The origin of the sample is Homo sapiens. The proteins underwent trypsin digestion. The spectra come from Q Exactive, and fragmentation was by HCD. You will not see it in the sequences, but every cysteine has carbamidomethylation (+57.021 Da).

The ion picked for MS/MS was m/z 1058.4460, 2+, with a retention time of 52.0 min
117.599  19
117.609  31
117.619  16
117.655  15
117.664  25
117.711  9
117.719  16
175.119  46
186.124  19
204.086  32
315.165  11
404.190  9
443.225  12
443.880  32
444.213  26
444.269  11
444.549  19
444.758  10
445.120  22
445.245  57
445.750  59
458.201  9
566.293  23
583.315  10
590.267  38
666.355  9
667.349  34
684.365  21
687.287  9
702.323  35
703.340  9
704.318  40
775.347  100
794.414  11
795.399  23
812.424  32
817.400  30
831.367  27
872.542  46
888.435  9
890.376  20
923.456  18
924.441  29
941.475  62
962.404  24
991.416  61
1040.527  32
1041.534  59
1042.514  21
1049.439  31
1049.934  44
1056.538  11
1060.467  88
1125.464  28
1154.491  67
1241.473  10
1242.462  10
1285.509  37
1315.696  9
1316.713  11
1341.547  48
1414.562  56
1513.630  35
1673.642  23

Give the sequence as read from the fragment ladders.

In neutral form, the 2+ precursor at m/z 1058.4460 has a mass of 2114.877 Da.

Take water plus a proton (19.018) as the start and read the y series from the C-terminus:
y1 175.119: +156.101 = R
y3 404.190: +229.071 = maybe D + N; order not shown
y4 590.267: +186.077 = W
y6 775.347: +185.080 = maybe A + N, or G + Q; order not shown
y7 890.376: +115.029 = D
y8 991.416: +101.040 = T
y9 1154.491: +163.075 = Y
y11 1414.562: +260.071 = maybe E + M; order not shown
y12 1513.630: +99.068 = V
y13 1673.642: +160.012 = C(+57.02)
The whole peptide (MH+) lies 442.24 above the last y ion, matching a stretch that the mass alone does not identify

b-ion series, N-terminus onward, starting at 1.007 (a proton):
b2 186.124: +185.117 = maybe G + K; order not shown
b3 315.165: +129.041 = E
b4 443.225: +128.060 = Q
b6 702.323: +259.098 = maybe C(+57.02) + V, or M + Q; order not shown
b7 831.367: +129.044 = E
b8 962.404: +131.037 = M
b9 1125.464: +163.060 = Y
b11 1341.547: +216.083 = maybe D + T, or E + S; order not shown

Combined: (185.117 Da)EQCVEMYTD(185.080 Da)W(229.071 Da)R. These steps give only the mass of each gap.

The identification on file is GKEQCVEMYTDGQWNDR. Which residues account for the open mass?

185.117: GK, 185.116 by calculation
185.080: GQ, 185.080 by calculation
229.071: ND, 229.070 by calculation
Its calculated mass is 2114.879 Da, and the precursor gives 2114.877.

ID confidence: high, 99%
Peak assignments: 175.119 (y_1 +R), 404.190 (y_3 +ND), 590.267 (y_4 +W), 775.347 (y_6 +GQ), 890.376 (y_7 +D), 991.416 (y_8 +T), 1154.491 (y_9 +Y), 1285.509 (y_10 +M), 1414.562 (y_11 +E), 1513.630 (y_12 +V), 1673.642 (y_13 +C), 186.124 (b_2 +GK), 315.165 (b_3 +E), 443.225 (b_4 +Q), 702.323 (b_6 +CV), 831.367 (b_7 +E), 962.404 (b_8 +M), 1125.464 (b_9 +Y), 1341.547 (b_11 +TD), 1049.439 (precursor-H2O²⁺), 1049.934 (precursor-NH3²⁺)